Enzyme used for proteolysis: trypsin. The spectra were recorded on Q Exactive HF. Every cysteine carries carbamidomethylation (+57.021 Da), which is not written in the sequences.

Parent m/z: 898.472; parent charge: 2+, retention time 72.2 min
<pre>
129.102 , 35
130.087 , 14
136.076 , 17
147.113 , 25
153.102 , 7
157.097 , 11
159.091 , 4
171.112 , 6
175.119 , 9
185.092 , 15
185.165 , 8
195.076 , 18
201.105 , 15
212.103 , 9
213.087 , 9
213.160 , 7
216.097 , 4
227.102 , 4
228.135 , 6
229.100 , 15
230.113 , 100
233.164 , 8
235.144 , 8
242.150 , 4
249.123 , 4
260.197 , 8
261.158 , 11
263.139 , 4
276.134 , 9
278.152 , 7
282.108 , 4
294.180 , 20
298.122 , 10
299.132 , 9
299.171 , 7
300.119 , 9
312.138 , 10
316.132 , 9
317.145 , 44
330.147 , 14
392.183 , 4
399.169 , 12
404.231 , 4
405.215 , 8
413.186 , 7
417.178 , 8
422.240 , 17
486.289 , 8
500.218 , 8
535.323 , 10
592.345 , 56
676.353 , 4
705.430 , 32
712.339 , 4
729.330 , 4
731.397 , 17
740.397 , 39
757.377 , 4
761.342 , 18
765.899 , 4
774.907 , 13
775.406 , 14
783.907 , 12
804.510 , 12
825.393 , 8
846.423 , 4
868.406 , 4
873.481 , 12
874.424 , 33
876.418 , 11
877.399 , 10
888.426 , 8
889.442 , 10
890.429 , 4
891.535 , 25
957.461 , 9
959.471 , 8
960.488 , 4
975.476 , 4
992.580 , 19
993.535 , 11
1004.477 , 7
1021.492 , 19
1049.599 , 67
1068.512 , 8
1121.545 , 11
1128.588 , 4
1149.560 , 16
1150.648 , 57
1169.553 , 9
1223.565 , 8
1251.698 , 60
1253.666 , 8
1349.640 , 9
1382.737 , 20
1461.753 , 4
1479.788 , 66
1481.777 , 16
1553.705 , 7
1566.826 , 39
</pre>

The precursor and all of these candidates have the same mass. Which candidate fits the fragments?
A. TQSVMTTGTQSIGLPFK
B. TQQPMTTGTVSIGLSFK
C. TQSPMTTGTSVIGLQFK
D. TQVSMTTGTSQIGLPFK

C, namely TQSPMTTGTSVIGLQFK.

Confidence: 0.90
Fragment matches: b2 230.113 | y10 1049.599 | y14 1479.788 | y12 1251.698 | y11 1150.648 | y5 592.345 | b3 317.145 | y15 1566.826 | y14++ 740.397 | y1-H2O 129.102 | y6 705.430 | y8 891.535 | y1 147.113 | y2 294.180 | y13 1382.737 | y9 992.580 | y3 422.240 | y14-H2O++ 731.397 | internal SP 185.092 | internal PM 229.100 | internal PM-CO 201.105 | y15-NH3++ 775.406 | internal PMT 330.147 | y1-NH3 130.087 | y15-H2O++ 774.907 | y15++ 783.907 | internal SP-CO 157.097 | internal SPM-H2O 298.122 | internal PMT-H2O 312.138 | y4 535.323 | b3-H2O 299.132 | b2-H2O 212.103 | b3-NH3 300.119 | b2-NH3 213.087 | internal QF 276.134 | internal SPM 316.132 | internal SPMT 417.178 | internal VI-CO 185.165 | y3-NH3 405.215 | internal GLQ 299.171 | internal VI 213.160 | internal IG 171.112 | y3-H2O 404.231 | internal QS 216.097 | b7-H2O 729.330 | internal LQ 242.150